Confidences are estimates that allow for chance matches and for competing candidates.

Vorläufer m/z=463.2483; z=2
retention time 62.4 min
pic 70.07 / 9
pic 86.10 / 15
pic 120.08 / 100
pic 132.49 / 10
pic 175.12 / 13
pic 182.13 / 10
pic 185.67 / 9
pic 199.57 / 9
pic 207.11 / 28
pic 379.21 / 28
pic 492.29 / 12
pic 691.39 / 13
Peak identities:
- y1 +R, 175.12
- y3 +GF, 379.21
- y4 +L, 492.29
- y6 +AQ, 691.39
- a2, 207.11
- imm. L/I, 86.10
- imm. F, 120.08
ID: FSAQLGFR
Probability: 99%
Mods: none
Share of listed intensity explained: 82%

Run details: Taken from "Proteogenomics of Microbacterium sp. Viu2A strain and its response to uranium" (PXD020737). Origin (species): Microbacterium sp. Sample conditions: strain: Viu2A. Protease for the digest: trypsin. Instrument of acquisition: Q Exactive HF.